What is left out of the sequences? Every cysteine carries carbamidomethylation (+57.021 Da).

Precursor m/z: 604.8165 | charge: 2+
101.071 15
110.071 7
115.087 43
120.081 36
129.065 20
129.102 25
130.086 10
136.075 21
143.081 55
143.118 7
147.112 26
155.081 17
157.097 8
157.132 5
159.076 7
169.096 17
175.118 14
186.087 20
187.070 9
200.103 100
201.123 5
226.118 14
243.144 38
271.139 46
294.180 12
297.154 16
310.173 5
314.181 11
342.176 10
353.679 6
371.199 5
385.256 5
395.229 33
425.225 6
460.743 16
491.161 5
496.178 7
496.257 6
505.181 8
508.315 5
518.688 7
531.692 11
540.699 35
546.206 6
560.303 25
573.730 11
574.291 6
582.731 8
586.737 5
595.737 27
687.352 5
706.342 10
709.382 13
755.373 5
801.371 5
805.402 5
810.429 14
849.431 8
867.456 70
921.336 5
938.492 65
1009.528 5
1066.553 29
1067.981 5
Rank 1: AAGAAGTNSITFK
Est. probability: 99%
Molecular formula: C52H85N15O18
Precursor mass error: -1.0 ppm
Intensity explained: 65%
Bond coverage: 10 of 12
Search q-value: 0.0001
Order taken from the database: N8-S9
Explained peaks: int(AG-CO) (101.07), a2 (115.09), immonium F (120.08), int(AG) (129.07), y1-H2O (129.10), y1-NH3 (130.09), b2 (143.08), y1 (147.11), int(GT) (159.08), b3 (200.10), int(SI) (201.12), a4 (243.14), b4 (271.14), y2 (294.18), a5 (314.18), b5 (342.18), y3 (395.23), y8-H2O++ (425.23), y9-H2O++ (460.74), y4 (508.32), y6 (709.38), y7 (810.43), y8 (867.46), y9 (938.49), y10 (1009.53), y11 (1066.55)

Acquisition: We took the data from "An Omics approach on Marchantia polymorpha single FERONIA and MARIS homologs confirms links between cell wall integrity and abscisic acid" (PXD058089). Sample origin: Marchantia polymorpha. Recorded for this sample: run type: fraction series; material: thallus with rhizoids; pooled conditions: Tak-1, Tak-2, Mpfer-1, Mpmri-1; extract: strong cation exchange fractionation; fraction: SCX fraction 6. The protease used was trypsin. The spectra come from Q Exactive Plus, and fragmentation was by HCD.